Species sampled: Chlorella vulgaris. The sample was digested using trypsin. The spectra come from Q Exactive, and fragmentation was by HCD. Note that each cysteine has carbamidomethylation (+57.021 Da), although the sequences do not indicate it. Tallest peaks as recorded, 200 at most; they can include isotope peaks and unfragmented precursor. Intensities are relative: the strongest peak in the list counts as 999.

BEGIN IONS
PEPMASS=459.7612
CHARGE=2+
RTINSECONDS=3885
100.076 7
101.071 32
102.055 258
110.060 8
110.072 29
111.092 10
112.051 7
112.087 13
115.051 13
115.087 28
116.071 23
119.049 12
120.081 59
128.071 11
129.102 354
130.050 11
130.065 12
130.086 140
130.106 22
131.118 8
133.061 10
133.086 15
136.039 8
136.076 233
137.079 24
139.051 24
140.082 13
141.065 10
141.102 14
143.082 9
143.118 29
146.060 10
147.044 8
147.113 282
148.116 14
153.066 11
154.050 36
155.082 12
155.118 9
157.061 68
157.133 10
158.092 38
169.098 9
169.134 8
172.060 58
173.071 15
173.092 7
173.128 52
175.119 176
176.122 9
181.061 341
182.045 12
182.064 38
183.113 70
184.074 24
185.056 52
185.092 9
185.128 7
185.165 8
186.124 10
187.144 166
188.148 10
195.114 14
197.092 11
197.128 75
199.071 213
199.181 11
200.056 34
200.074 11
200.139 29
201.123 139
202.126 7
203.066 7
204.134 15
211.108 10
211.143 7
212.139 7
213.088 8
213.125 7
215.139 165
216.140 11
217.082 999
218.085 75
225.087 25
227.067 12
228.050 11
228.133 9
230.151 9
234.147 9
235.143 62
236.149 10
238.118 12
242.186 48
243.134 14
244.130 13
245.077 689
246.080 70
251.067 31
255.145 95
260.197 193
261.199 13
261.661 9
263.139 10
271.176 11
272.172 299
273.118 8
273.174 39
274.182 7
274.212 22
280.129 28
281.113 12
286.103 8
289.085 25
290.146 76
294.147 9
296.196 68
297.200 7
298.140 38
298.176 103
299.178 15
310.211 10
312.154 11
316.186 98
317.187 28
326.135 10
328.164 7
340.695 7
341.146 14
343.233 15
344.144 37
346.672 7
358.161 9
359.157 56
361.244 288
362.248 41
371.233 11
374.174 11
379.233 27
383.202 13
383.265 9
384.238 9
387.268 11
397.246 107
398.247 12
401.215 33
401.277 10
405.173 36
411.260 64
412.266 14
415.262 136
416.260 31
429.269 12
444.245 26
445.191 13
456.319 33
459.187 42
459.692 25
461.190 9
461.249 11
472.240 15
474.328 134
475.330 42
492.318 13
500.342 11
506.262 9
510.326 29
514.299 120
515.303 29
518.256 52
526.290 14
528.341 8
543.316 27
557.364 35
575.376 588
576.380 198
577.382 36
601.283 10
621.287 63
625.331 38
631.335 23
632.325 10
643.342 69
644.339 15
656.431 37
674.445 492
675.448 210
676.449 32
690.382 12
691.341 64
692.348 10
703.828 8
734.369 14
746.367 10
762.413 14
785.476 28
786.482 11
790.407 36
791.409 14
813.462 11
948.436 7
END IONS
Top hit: DEVTLTLK
Assignment confidence: 99%
PTMs: none | Elemental formula: C40H71N9O15 | Theoretical neutral mass: 917.5070 Da | Precursor mass error: +1.0 ppm | Share of listed intensity explained: 58% | Precursor neutral mass: 917.508 Da | Residues the ladder does not order: D1-E2
Ion assignments: 147.113 = y1; 260.197 = y2; 361.244 = y3; 474.328 = y4; 575.376 = y5; 674.445 = y6; 245.077 = b2; 344.144 = b3; 445.191 = b4; 129.102 = y1-H2O; 130.086 = y1-NH3; 242.186 = y2-H2O; 343.233 = y3-H2O; 456.319 = y4-H2O; 557.364 = y5-H2O; 656.431 = y6-H2O; 785.476 = y7-H2O; 227.067 = b2-H2O; 326.135 = b3-H2O; 217.082 = a2; 173.128 = internal VT-CO; 183.113 = internal VT-H2O; 187.144 = internal TL-CO; 197.128 = internal TL-H2O; 201.123 = internal VT; 215.139 = internal TL; 298.176 = internal TLT-H2O; 316.186 = internal TLT; 429.269 = internal TLTL; 102.055 = immonium E; 148.116 = y1 M+1; 188.148 = internal TL-CO M+1; 202.126 = internal VT M+1; 216.140 = internal TL M+1; 218.085 = a2 M+1; 246.080 = b2 M+1; 261.199 = y2 M+1; 299.178 = internal TLT-H2O M+1; 317.187 = internal TLT M+1; 362.248 = y3 M+1; 475.330 = y4 M+1; 576.380 = y5 M+1; 577.382 = y5 M+2; 675.448 = y6 M+1; 676.449 = y6 M+2; 786.482 = y7-H2O M+1
Probable co-eluting peptide: YVKDDIELEPR (3+, m/z 459.57): 175.119 = y1; 263.139 = b2; 272.172 = y2; 401.215 = y3; 506.262 = b4; 514.299 = y4; 621.287 = b5; 643.342 = y5; 734.369 = b6